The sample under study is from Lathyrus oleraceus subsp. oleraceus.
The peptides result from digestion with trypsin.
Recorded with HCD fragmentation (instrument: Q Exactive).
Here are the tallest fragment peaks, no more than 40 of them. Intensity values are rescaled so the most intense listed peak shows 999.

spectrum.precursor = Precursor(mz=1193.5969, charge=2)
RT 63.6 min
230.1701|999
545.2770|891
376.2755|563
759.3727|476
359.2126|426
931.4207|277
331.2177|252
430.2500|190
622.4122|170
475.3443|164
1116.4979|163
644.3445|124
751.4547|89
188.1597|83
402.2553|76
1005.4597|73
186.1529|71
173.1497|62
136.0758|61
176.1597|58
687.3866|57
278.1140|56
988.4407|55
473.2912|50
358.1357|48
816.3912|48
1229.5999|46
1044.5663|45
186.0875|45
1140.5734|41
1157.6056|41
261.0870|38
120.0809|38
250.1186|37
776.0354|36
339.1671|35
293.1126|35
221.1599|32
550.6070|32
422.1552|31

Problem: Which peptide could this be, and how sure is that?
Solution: [TMT6plex]-EADVDGDGQINYEEFVK[TMT6plex] (confidence 0.99)

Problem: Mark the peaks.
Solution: 376.2755 -> y1, 475.3443 -> y2, 622.4122 -> y3, 751.4547 -> y4, 1157.6056 -> y7, 359.2126 -> b1, 430.2500 -> b2, 545.2770 -> b3, 644.3445 -> b4, 759.3727 -> b5, 816.3912 -> b6, 931.4207 -> b7, 988.4407 -> b8, 1116.4979 -> b9, 1140.5734 -> y7-NH3, 331.2177 -> a1, 402.2553 -> a2, 186.0875 -> int. GQ, 250.1186 -> int. NY-CO, 278.1140 -> int. NY, 293.1126 -> int. YE, 358.1357 -> int. GDGQ, 422.1552 -> int. YEE, 120.0809 -> immonium F, 136.0758 -> immonium Y, 230.1701 -> whole tag